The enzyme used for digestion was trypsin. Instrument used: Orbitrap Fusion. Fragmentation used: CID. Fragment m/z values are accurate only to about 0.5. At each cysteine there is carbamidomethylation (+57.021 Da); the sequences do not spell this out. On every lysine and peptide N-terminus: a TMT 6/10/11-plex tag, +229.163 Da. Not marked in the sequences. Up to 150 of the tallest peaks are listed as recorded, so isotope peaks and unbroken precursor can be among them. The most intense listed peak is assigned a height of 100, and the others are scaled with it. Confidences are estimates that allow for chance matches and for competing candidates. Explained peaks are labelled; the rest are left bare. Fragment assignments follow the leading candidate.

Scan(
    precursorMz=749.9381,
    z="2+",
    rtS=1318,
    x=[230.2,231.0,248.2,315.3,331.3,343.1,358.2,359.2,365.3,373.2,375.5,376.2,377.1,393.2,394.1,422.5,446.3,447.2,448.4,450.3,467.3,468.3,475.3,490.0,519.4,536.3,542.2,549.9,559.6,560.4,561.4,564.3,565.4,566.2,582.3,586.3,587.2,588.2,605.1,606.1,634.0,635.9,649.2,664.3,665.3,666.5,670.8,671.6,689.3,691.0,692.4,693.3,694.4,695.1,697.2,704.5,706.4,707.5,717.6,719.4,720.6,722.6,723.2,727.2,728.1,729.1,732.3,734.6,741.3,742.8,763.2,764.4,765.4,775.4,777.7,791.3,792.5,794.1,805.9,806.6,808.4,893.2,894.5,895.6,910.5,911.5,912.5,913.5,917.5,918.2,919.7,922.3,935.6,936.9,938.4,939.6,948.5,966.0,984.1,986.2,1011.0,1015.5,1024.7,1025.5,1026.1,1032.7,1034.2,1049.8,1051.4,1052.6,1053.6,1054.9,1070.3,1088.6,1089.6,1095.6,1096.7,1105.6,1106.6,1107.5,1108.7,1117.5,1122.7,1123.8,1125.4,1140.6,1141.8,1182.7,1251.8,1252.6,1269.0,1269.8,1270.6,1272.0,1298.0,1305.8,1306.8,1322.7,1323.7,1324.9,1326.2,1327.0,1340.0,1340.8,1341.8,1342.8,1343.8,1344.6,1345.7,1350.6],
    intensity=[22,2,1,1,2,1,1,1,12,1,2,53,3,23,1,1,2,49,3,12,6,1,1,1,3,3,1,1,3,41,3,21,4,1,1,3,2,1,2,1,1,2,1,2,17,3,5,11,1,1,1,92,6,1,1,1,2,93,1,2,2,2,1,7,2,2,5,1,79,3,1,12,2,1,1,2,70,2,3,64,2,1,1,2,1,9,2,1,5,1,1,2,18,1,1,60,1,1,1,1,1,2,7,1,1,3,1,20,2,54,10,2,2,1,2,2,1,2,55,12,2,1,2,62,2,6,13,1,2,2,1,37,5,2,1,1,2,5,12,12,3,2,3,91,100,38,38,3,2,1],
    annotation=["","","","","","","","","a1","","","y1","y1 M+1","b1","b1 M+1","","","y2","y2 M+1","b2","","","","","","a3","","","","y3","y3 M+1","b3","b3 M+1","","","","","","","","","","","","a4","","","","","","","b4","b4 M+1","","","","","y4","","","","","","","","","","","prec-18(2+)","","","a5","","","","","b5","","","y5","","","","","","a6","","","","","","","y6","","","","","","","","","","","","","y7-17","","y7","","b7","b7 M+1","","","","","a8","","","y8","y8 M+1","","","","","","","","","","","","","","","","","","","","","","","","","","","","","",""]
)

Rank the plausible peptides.
1. YGNEVFLAK, high, 99%

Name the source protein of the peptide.
T-complex protein 1 subunit theta (CCT8, P50990), residues 173 to 181.

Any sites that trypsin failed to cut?
The peptide contains none.

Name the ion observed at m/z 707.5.
The annotation at m/z 707.5 is y4, which stands for the last 4 residues (FLAK), charge 1+.